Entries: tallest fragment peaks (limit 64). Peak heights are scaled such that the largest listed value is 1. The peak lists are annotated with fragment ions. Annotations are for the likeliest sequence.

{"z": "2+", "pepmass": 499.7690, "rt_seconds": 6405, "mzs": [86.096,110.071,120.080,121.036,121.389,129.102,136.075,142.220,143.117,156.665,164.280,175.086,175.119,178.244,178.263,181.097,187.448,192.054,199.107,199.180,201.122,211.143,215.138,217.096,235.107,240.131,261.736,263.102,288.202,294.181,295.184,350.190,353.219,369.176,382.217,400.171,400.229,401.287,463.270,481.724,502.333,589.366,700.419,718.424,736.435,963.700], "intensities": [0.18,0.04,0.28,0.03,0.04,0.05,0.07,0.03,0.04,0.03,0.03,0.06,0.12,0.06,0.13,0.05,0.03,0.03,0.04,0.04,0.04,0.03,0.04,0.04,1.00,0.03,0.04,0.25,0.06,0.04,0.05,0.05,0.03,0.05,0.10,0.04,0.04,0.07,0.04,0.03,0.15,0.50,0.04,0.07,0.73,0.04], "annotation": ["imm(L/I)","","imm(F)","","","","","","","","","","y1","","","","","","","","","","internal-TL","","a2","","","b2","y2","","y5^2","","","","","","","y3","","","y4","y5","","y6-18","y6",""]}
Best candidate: DFFSTLLR [very high]
Mods: none
Elemental formula: C47H71N11O13
Calculated mass: 997.5233 Da
Bonds covered: 6 of 7
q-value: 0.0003
Order not shown by the fragments: D1-F2

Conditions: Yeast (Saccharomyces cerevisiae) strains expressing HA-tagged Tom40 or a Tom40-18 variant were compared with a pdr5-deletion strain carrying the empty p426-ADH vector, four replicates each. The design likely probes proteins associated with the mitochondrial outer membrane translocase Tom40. Sample details: organism: Saccharomyces cerevisiae. Enzyme used for proteolysis: trypsin. Fragmentation used: HCD.